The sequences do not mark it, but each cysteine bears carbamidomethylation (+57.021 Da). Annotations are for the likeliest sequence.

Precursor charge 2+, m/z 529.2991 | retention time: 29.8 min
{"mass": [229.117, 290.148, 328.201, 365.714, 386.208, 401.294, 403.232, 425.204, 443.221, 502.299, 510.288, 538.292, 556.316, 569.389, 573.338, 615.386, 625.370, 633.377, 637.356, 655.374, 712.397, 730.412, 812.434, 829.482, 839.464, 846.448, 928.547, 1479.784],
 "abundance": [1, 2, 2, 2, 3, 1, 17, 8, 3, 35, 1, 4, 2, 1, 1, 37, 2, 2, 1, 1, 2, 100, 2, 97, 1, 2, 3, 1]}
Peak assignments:
y2+ +DR 290.15
y3+ +L 403.23
y4+ +V 502.30
y5+ +L 615.39
y6+ +D 730.41
y6++ 365.71
y7+ +V 829.48
y8+ +V 928.55
b2+ +EV 229.12
b4+ +VD 443.22
b6+ +LV 655.37
y3-NH3+ 386.21
y6-H2O+ 712.40
b4-H2O+ 425.20
b5-H2O+ 538.29
b6-H2O+ 637.36
Possible peptides:
- EVVDLVLDR | secure, 99%
Error: +2.0 ppm; Neutral mass: 1056.584 Da; Stretches of unproven order: D8-R9

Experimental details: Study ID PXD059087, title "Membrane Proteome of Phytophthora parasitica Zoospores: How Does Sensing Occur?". Taxonomy: Phytophthora nicotianae. Sample details: material: zoospore flagella membrane fraction; time: zoospore stage; medium: V8 liquid medium, then 2% water agar for 7 days, zoospores released in water; extract: membrane-enriched (Mem-PER), SDS-PAGE gel band in-gel tryptic digest. Proteins were cut into peptides with trypsin. Instrument for these spectra: timsTOF Pro.